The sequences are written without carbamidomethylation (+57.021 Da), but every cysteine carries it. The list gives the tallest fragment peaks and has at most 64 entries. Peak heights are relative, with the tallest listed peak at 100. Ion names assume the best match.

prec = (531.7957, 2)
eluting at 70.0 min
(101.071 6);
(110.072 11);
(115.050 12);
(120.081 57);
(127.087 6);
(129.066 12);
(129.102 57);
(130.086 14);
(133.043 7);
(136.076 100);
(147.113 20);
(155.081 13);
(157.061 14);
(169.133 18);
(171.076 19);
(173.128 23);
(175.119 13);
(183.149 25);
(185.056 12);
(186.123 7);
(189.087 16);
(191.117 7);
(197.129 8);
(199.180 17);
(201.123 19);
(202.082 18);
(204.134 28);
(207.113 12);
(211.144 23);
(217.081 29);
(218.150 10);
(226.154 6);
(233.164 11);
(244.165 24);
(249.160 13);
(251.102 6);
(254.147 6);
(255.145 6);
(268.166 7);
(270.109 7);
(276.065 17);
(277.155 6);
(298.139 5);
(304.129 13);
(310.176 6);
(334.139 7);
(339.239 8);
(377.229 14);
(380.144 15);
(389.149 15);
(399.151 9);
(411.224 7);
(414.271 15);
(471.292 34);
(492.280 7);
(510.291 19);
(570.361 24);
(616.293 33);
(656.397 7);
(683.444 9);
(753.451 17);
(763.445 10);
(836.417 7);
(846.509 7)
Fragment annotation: 147.113 is y1 +K, 244.165 is y2 +P, 836.417 is y7, 129.102 is y1-H2O, 130.086 is y1-NH3, 226.154 is y2-H2O, 199.180 is a2, 136.076 is Y immonium
Sequences that fit:
  ILDLSYNPK - 0.90
Modified residues: none | Formula: C49H79N11O15 | Theoretical neutral mass: 1061.5757 Da | Error: +1.1 ppm | Explained intensity: 24% | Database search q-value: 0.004 | Observed mass: 1061.577 Da

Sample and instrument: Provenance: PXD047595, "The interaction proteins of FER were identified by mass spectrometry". Source organism: Arabidopsis thaliana. Digestion enzyme: trypsin. Mass spectrometer Q Exactive Plus, fragmentation HCD.